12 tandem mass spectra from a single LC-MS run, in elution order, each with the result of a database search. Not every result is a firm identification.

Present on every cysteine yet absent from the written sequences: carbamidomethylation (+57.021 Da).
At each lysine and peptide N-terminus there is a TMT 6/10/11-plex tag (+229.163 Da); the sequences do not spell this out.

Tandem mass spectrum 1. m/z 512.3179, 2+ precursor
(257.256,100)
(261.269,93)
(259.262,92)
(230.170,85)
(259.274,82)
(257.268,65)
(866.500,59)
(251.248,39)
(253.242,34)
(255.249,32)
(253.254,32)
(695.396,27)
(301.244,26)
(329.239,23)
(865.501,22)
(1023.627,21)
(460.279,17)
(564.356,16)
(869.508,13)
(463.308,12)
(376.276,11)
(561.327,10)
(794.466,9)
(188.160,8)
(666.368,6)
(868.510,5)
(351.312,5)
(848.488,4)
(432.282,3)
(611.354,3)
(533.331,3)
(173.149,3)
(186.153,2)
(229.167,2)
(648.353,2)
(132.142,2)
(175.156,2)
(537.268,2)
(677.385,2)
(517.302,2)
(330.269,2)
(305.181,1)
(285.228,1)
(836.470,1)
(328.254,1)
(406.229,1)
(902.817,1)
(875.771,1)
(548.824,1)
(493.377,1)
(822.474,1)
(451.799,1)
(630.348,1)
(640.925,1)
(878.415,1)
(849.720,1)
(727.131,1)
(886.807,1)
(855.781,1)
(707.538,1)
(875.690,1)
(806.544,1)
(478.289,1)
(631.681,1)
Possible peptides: unknown

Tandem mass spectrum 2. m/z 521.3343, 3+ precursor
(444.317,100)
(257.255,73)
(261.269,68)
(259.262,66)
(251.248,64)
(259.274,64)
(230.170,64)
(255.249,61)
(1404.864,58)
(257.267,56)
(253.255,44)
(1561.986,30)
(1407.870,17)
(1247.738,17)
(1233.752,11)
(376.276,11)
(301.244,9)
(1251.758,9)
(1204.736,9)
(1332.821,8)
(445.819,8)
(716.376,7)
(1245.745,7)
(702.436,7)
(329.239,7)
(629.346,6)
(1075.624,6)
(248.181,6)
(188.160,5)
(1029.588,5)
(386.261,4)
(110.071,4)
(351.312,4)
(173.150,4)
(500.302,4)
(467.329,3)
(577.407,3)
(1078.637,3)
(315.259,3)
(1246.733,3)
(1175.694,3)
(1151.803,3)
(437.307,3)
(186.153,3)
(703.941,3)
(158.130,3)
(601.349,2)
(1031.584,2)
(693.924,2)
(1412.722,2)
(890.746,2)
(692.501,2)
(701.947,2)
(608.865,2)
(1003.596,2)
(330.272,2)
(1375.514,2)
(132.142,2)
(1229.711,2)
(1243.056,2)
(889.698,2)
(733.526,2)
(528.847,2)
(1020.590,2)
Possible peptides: {"VGNESLKK": "fairly high, 90%"}
Molecular formula: C61[13C]12H127N14[15N]3O19
Fragment matches: 230.17 intact tag; 301.24 a1; 329.24 b1; 376.28 y1; 386.26 b2; 467.33 y4++; 500.30 b3; 601.35 a4; 608.87 y7-NH3++; 629.35 b4; 716.38 b5; 733.53 y2; 1233.75 y7; 1561.99 precursor

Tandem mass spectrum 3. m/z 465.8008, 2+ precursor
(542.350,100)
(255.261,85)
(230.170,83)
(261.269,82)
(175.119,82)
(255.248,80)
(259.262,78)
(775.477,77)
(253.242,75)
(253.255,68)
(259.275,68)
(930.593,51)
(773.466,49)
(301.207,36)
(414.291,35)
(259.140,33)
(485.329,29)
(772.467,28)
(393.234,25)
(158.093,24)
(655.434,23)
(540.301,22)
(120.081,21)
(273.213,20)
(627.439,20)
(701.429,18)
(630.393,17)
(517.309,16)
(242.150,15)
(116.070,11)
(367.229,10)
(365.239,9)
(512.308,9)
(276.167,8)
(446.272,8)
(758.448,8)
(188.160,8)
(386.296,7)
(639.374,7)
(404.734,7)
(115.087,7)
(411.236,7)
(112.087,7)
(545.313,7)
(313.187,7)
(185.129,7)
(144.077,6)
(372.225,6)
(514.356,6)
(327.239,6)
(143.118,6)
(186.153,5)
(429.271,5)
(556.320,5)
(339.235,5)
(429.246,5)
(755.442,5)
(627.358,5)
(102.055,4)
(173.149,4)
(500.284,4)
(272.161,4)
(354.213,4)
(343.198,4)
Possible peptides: {"ALAGLTR": "fairly high, 85%"}
Molecular formula: C38[13C]4H76N11[15N]O11
Fragment matches: 112.09 imm. R-NH3; 158.09 y1-NH3; 175.12 y1; 230.17 intact tag; 242.15 LAG internal; 259.14 y2-NH3; 272.16 GLT internal; 273.21 a1; 276.17 y2; 301.21 b1; 343.20 AGLT internal; 372.23 y3-NH3; 386.30 a2; 414.29 b2; 429.25 y4-NH3; 446.27 y4; 485.33 b3; 500.28 y5-NH3; 514.36 a4; 517.31 y5; 542.35 b4; 627.44 a5; 630.39 y6; 655.43 b5; 930.59 precursor

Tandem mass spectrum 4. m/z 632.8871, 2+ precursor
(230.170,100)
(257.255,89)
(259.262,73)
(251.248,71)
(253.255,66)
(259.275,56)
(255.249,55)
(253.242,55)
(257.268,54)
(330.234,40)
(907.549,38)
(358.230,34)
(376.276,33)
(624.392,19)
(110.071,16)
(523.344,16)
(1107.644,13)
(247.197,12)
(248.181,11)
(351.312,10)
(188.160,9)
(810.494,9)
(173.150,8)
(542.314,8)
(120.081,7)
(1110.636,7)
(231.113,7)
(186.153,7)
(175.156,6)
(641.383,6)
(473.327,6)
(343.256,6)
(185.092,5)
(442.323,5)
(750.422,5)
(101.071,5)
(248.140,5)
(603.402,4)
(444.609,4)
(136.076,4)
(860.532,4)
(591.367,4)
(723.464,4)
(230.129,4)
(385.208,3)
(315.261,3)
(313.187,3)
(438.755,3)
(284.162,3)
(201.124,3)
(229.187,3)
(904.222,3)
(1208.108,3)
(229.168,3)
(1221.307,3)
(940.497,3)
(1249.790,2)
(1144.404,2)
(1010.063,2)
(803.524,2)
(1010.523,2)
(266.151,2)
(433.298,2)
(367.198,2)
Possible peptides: {"QPSVTFK": "fairly high, 90%"}
Molecular formula: C53[13C]8H99N11[15N]2O15
Fragment matches: 101.07 imm. Q; 120.08 imm. F; 230.17 intact tag; 266.15 PSV-H2O internal; 284.16 PSV internal; 330.23 a1; 358.23 b1; 376.28 y1; 385.21 PSVT internal; 523.34 y2; 542.31 b3; 624.39 y3; 641.38 b4; 723.46 y4; 810.49 y5; 907.55 y6

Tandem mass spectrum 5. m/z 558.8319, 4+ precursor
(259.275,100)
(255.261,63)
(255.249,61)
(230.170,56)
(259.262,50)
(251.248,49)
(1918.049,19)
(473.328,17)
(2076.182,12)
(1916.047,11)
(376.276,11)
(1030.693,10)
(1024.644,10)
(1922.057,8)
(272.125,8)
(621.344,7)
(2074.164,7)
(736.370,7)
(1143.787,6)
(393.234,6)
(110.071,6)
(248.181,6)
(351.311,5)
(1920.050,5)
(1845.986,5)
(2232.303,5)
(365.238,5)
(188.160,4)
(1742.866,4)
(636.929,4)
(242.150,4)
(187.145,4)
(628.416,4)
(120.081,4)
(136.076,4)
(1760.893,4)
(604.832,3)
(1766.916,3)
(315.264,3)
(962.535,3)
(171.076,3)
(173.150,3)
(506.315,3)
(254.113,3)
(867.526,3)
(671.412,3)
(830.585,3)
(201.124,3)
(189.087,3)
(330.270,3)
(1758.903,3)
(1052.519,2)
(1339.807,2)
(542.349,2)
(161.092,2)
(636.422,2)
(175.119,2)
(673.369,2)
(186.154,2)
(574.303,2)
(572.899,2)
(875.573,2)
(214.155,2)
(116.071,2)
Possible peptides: {"YLDDKDSGFKK": "fairly high, 85%"}
Molecular formula: C91[13C]16H170N18[15N]4O28
Fragment matches: 120.08 imm. F; 136.08 imm. Y; 230.17 intact tag; 365.24 a1; 376.28 y1; 393.23 b1; 506.32 b2; 604.83 b6++; 621.34 b3; 736.37 b4; 2232.30 precursor

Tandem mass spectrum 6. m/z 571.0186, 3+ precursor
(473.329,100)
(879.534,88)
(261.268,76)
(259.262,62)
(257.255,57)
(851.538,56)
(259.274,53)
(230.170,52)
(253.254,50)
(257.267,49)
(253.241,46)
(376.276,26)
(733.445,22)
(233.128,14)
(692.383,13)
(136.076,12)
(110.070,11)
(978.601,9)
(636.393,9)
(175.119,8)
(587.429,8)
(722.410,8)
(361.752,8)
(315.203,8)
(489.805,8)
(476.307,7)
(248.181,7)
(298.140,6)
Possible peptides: {"KYEVPYPK": "fairly high, 95%"}
Molecular formula: C74[13C]12H134N13[15N]3O19
Fragment matches: 136.08 imm. Y; 230.17 intact tag; 376.28 y1; 473.33 y2; 489.81 b4++; 587.43 b1; 636.39 y3; 733.45 y4; 851.54 a3; 879.53 b3; 978.60 b4

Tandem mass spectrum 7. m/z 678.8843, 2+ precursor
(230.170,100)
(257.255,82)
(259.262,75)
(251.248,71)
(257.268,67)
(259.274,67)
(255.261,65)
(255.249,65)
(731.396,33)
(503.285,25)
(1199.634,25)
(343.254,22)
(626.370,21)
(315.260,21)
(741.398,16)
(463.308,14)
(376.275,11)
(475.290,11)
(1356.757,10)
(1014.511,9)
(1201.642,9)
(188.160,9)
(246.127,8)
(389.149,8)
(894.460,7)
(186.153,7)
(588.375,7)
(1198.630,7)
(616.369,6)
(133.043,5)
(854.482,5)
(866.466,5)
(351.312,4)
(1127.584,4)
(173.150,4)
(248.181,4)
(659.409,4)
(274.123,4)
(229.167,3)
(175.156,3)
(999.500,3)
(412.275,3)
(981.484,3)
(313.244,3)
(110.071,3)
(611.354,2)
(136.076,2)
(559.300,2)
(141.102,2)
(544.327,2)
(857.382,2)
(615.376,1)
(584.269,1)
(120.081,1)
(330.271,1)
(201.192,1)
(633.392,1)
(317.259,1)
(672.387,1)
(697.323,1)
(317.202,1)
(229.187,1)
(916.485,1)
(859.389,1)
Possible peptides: {"LCIDYSK": "fairly high, 90%"}
Molecular formula: C55[13C]8H103N11[15N]2O17S
Fragment matches: 133.04 imm. C(cam); 136.08 imm. Y; 230.17 intact tag; 315.26 a1; 343.25 b1; 376.28 y1; 389.15 CID internal; 463.31 y2; 475.29 a2; 503.29 b2; 588.38 a3; 616.37 b3; 626.37 y3; 731.40 b4; 741.40 y4; 854.48 y5; 866.47 a5; 894.46 b5; 981.48 b6; 1014.51 y6; 1356.76 precursor

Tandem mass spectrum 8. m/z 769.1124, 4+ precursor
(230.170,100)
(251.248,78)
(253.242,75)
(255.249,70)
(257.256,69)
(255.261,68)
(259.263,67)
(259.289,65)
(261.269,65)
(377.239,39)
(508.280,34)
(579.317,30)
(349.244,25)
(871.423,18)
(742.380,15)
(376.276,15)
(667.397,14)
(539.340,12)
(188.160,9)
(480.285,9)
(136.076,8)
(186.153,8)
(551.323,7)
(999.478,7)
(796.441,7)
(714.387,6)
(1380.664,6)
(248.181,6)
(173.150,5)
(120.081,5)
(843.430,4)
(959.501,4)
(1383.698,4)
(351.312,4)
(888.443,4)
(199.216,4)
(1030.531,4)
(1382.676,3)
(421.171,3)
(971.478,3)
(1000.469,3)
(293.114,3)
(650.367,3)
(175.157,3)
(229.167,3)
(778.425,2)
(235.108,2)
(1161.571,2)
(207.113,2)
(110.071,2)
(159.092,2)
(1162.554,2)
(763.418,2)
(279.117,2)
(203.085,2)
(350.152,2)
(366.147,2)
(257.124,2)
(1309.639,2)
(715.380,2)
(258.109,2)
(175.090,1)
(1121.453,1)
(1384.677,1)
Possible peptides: none found
A peptide near this m/z would explain some peaks: FMAYEQYK (2+), giving 376.28 y1; 508.28 b2; 539.34 y2; 579.32 b3; 667.40 y3; 742.38 b4; 796.44 y4; 871.42 b5; 959.50 y5; 999.48 b6

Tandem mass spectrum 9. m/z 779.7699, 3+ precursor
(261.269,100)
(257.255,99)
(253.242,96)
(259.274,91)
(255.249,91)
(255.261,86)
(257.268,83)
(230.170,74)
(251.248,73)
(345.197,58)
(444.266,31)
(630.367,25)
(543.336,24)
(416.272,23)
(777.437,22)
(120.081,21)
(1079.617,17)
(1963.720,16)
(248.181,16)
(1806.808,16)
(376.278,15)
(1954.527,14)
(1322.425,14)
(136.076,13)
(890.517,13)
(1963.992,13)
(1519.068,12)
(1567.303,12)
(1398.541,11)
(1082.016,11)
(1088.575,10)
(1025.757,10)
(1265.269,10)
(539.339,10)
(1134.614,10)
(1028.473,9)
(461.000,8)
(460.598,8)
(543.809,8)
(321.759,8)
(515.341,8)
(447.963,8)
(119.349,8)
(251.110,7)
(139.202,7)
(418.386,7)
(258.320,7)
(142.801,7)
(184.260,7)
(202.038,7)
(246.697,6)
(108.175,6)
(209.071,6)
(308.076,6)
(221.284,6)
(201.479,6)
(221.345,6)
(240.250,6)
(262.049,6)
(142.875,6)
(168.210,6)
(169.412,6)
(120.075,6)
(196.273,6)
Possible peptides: {"DVVSFLESYGDKYK": "fairly high, 95%"}
Molecular formula: C100[13C]12H172N19[15N]3O31
Fragment matches: 120.08 imm. F; 136.08 imm. Y; 230.17 intact tag; 345.20 b1; 376.28 y1; 416.27 a2; 444.27 b2; 515.34 a3; 539.34 y2; 543.34 b3; 630.37 b4; 777.44 b5; 890.52 b6; 1088.58 b8-H2O

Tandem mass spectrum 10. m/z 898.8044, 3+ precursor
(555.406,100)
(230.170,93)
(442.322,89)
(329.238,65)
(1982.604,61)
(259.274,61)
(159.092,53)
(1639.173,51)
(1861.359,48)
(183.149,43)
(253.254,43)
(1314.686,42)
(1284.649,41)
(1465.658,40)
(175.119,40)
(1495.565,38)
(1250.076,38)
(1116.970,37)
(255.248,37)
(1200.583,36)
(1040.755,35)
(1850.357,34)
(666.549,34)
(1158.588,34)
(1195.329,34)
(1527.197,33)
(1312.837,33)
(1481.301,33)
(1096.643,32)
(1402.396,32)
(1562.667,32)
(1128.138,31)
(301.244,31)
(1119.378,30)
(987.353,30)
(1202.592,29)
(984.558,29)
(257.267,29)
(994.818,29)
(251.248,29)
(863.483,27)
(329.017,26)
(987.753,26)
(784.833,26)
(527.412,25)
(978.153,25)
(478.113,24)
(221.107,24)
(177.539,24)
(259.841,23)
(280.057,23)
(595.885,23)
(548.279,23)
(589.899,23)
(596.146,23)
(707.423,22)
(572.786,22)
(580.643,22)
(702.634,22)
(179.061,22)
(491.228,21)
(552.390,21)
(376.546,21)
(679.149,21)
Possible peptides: {"VILPDSEWDPLSSYINANYIR": "fairly high, 90%"}
Molecular formula: C121[13C]4H189N28[15N]O37
Fragment matches: 159.09 imm. W; 175.12 y1; 230.17 intact tag; 301.24 a1; 329.24 b1; 442.32 b2; 527.41 a3; 548.28 y4-NH3; 555.41 b3

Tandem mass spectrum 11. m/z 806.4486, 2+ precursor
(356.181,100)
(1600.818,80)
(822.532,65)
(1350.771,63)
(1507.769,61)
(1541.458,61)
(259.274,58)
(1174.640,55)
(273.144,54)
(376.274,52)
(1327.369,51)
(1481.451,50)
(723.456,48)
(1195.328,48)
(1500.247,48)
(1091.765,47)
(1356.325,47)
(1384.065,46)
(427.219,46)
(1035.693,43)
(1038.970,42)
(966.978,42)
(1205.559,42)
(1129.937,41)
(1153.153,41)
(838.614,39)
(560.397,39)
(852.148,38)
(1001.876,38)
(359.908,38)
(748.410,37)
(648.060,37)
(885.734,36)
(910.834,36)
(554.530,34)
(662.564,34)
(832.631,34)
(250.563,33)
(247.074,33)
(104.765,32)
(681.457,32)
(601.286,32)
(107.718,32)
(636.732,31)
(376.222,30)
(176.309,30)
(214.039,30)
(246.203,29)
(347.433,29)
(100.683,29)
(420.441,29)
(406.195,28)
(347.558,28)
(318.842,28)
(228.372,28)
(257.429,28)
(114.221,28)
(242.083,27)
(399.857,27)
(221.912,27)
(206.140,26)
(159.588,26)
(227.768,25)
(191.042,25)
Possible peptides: unidentified

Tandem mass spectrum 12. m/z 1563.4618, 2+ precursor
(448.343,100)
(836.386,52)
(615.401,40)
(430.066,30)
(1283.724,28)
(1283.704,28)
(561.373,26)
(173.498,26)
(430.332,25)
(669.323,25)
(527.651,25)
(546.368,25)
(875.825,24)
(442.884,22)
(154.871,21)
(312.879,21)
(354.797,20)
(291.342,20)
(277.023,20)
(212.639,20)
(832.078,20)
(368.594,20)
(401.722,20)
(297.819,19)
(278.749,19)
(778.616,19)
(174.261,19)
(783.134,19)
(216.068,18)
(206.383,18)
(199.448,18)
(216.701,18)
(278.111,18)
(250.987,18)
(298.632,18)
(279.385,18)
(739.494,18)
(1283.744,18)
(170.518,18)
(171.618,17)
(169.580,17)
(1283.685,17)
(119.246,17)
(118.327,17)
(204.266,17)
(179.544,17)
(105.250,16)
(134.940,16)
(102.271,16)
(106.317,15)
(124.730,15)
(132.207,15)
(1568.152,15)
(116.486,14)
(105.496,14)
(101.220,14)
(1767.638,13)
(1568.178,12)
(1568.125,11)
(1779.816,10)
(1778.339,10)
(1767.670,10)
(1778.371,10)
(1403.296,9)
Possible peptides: no confident match

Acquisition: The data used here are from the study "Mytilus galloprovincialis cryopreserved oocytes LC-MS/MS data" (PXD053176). The sample analysed here came from Mytilus galloprovincialis. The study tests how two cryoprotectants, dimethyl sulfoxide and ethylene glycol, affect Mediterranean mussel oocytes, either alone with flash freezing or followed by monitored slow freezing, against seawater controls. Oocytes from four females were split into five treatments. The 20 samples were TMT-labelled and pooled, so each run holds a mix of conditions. Sample details: material: oocytes; multiplexed conditions: seawater control, DMSO 1.5 M, ethylene glycol 1.5 M, each cryoprotectant with flash freezing or monitored slow freezing; fraction: 6. Proteins were cut into peptides with trypsin. The instrument used was LTQ Orbitrap Elite.